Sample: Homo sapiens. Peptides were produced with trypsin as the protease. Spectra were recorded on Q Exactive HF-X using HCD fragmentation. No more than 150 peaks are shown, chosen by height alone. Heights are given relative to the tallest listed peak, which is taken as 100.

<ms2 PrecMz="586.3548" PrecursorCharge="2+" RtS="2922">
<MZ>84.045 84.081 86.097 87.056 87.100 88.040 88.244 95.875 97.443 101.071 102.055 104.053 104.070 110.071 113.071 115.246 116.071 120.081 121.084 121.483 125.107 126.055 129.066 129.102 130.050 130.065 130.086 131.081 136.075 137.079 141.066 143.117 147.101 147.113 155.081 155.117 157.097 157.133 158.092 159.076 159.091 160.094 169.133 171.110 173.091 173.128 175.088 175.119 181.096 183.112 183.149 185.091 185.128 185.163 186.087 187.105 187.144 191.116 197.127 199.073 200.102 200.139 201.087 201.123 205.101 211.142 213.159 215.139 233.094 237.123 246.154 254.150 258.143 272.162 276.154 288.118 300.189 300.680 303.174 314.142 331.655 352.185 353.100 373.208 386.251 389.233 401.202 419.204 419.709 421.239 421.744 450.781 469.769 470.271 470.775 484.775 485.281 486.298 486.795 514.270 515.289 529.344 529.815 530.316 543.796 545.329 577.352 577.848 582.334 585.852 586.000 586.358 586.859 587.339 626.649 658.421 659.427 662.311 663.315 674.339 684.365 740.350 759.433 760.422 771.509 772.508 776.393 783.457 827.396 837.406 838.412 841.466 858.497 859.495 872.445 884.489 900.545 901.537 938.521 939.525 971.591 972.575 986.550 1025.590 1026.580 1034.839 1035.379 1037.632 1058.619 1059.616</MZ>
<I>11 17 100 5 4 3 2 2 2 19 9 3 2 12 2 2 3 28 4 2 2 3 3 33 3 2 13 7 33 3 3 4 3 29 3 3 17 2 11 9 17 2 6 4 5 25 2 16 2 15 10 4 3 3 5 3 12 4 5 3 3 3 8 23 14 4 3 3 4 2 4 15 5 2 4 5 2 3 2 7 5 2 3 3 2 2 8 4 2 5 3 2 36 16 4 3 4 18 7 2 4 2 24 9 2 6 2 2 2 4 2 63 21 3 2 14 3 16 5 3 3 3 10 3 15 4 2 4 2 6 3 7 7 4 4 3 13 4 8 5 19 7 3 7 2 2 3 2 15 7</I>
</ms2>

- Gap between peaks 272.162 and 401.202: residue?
  The step is 129.040; glutamate (E) has residue mass 129.043 and matches it.

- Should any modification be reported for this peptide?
  None to report.

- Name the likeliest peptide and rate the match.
  LSAEILRLEK - very high, 99%

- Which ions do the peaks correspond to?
  84.045	imm(E-H2O)
84.081	imm(K-NH3)
86.097	imm(L/I)
87.100	imm(L/I) isotope
102.055	imm(E)
129.102	y1-H2O
130.086	y1-NH3
147.113	y1
173.128	a2
183.112	b2-H2O
201.123	b2
254.150	b3-H2O
258.143	y2-H2O
272.162	b3
276.154	y2
288.118	internal SAE
373.208	a4
386.251	y6²⁺
389.233	y3
401.202	b4
450.781	y7²⁺
486.298	y8²⁺
486.795	y8²⁺ isotope
529.815	y9²⁺
530.316	y9²⁺ isotope
545.329	y4
577.352	precursor-H2O²⁺
577.848	precursor-H2O²⁺ isotope
586.358	precursor²⁺
586.859	precursor²⁺ isotope
658.421	y5
659.427	y5 isotope
771.509	y6
772.508	y6 isotope
783.457	b7
900.545	y7
971.591	y8
1025.590	b9
1058.619	y9
1059.616	y9 isotope

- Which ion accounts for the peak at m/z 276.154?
  The m/z 276.154 peak is y2, meaning the last 2 residues (EK), charge 1+.

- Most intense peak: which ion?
  m/z 86.097 is labelled imm(L/I), which refers to the immonium ion of leucine or isoleucine.

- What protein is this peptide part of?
  Calcium-binding and coiled-coil domain-containing protein 1 (CALCOCO1, Q9P1Z2), residues 429 to 438.

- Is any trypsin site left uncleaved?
  The enzyme failed to cut after R7, giving a count of 1.